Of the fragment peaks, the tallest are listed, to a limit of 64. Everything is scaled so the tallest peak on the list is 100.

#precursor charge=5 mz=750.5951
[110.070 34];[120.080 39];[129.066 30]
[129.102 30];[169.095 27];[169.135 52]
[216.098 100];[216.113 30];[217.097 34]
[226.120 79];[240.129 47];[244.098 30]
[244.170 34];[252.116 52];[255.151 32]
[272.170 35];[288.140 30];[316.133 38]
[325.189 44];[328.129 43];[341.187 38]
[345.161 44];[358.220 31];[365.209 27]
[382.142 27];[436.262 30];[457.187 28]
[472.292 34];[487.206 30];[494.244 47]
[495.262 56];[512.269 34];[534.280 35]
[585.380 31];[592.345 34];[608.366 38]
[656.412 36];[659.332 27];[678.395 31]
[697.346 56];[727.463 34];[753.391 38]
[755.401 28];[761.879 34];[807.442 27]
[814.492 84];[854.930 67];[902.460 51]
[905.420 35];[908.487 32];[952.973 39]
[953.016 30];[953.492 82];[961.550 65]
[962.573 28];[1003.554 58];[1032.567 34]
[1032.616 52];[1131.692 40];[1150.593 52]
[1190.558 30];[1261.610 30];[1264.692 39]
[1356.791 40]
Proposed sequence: DGQEGPIGPPGPQGEQGVEGAPAAPVPQVAFSAALSLPR (tentative)
Peak labels: y8 at 814.492 | y9 at 961.550 | y13 at 1356.791 | Imm-F at 120.080 | y6 at 656.412 | y2 at 272.170 | y10 at 1032.567 | y7 at 727.463 | y4 at 472.292 | y2-17 at 255.151 | y5 at 585.380

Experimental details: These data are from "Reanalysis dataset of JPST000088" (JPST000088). The sample was obtained from Homo sapiens. Raw data were re-searched with three search engines and a combined score under target-decoy FDR control. Runs are repeated analyses of the same fibroblast line, with no experimental groups. The enzyme used for digestion was trypsin. Instrument = TripleTOF 5600.